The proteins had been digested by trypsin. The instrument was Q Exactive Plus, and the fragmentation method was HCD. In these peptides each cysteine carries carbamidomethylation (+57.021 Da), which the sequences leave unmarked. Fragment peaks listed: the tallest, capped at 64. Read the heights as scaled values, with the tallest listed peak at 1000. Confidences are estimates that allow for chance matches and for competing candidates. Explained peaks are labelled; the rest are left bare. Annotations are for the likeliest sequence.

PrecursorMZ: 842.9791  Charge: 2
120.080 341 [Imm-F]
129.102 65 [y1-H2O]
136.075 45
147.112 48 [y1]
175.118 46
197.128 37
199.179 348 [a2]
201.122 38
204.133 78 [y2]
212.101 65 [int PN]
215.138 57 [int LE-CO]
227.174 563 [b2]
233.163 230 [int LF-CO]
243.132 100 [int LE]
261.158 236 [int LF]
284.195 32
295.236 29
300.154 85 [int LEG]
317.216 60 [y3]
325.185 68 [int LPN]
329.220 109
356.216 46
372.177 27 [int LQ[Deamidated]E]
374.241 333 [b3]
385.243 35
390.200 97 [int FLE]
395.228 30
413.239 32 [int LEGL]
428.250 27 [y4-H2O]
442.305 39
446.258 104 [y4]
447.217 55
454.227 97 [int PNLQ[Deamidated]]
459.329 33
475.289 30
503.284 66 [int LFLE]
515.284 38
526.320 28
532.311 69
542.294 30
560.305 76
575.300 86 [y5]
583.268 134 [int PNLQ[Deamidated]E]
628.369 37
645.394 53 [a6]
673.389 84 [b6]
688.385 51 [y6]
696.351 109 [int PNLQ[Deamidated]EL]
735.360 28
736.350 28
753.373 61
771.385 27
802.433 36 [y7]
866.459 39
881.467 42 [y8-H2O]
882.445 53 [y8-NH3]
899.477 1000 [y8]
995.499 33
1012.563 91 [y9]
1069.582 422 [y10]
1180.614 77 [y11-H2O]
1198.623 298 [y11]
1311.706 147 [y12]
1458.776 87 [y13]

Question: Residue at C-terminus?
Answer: Lysine, i.e. K.

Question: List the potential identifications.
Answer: ILFLEGLPNLQ[Deamidated]ELGK
Reliability: 99%
Also possible: none

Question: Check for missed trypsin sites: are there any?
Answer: None were missed.

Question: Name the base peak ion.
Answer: Peak m/z 899.477 -> y8: the last 8 residues (PNLQELGK), charge 1+.

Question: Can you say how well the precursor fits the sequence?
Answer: Calc. m/z 842.9796, error -0.6 ppm.